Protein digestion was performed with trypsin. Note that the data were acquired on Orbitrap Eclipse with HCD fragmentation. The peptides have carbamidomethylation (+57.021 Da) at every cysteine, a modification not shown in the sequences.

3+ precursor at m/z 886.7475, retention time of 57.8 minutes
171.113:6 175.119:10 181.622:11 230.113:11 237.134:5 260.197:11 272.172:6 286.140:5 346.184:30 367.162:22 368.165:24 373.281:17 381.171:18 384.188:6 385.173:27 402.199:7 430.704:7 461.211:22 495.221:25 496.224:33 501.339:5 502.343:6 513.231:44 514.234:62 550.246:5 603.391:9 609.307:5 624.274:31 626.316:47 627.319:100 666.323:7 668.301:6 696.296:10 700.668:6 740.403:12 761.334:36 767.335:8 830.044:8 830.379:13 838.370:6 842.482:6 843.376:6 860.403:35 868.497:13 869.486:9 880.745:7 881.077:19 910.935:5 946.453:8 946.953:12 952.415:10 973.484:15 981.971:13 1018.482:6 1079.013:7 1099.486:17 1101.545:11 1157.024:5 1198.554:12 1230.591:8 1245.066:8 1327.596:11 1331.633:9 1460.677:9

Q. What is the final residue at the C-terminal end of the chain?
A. Arginine (R).

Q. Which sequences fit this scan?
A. {"GIDSEGHAANFVETEQIVHYN(deam)GNR": "confident, 99%"}

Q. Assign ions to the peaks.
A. 171.113 [b2], 175.119 [y1], 237.134 [int(VH)], 286.140 [b3], 346.184 [y3], 381.171 [y6 2+], 430.704 [y7 2+], 461.211 [y4], 550.246 [b11 2+], 624.274 [y5], 666.323 [y11 2+], 668.301 [a7], 696.296 [b7], 761.334 [y6], 767.335 [b8], 830.044 [y22 3+], 830.379 [y22 3+ isotope], 838.370 [b9], 843.376 [b16 2+], 860.403 [y7], 880.745 [precursor-H2O 3+], 881.077 [precursor-NH3 3+], 910.935 [y15 2+], 946.453 [y16 2+], 946.953 [y16 2+ isotope], 952.415 [b10], 973.484 [y8], 981.971 [y17 2+], 1079.013 [y19 2+], 1099.486 [b11], 1101.545 [y9], 1157.024 [b21 2+], 1198.554 [b12], 1230.591 [y10], 1327.596 [b13], 1331.633 [y11], 1460.677 [y12]